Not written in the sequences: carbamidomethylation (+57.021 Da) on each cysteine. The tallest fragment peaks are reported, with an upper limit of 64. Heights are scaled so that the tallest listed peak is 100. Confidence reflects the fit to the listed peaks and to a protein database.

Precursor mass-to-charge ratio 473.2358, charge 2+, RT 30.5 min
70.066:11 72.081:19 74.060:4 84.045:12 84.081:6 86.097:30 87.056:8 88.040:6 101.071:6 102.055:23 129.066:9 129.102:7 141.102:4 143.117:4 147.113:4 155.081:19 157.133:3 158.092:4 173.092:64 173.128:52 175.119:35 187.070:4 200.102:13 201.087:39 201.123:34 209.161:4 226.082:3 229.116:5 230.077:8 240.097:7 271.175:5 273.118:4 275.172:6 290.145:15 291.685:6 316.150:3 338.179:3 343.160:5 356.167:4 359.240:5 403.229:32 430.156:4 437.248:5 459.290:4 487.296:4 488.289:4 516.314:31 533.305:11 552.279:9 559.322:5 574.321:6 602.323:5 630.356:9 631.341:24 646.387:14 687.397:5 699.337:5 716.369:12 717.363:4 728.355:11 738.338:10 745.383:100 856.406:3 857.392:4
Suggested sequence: AENDLLDR (0.99)
Modified residues: none | Chemical formula: C38H64N12O16 | Precursor error: +0.8 ppm | Backbone bonds with an ion: 6 of 7 | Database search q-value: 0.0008 | Observed mass: 944.457 Da | Order not shown by the fragments: A1-E2
Interpreted peaks:
70.066 11 n/a
72.081 19 n/a
74.060 4 n/a
84.045 12 imm(E-H2O)
84.081 6 n/a
86.097 30 imm(L/I)
87.056 8 imm(N)
88.040 6 imm(D)
101.071 6 n/a
102.055 23 imm(E)
129.066 9 n/a
129.102 7 n/a
141.102 4 n/a
143.117 4 n/a
147.113 4 n/a
155.081 19 n/a
157.133 3 n/a
158.092 4 y1-NH3
173.092 64 a2
173.128 52 n/a
175.119 35 y1
187.070 4 n/a
200.102 13 n/a
201.087 39 b2
201.123 34 n/a
209.161 4 n/a
226.082 3 n/a
229.116 5 internal DL
230.077 8 internal ND
240.097 7 n/a
271.175 5 n/a
273.118 4 y2-NH3
275.172 6 n/a
290.145 15 y2
291.685 6 n/a
316.150 3 n/a
338.179 3 n/a
343.160 5 internal NDL
356.167 4 n/a
359.240 5 n/a
403.229 32 y3
430.156 4 b4
437.248 5 n/a
459.290 4 n/a
487.296 4 n/a
488.289 4 n/a
516.314 31 y4
533.305 11 n/a
552.279 9 n/a
559.322 5 n/a
574.321 6 n/a
602.323 5 n/a
630.356 9 n/a
631.341 24 y5
646.387 14 n/a
687.397 5 n/a
699.337 5 n/a
716.369 12 n/a
717.363 4 n/a
728.355 11 y6-NH3
738.338 10 n/a
745.383 100 y6
856.406 3 y7-H2O
857.392 4 y7-NH3
Probably mixed in: TVDAAEALR (2+, m/z 473.25): b2 201.123, b3 316.150, y3 359.240, y5 559.322, y6 630.356

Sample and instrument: The origin of the sample is Amycolatopsis mediterranei S699. Recorded for this sample: material: cells. The digesting enzyme was trypsin. Mass spectrometer used: Q Exactive.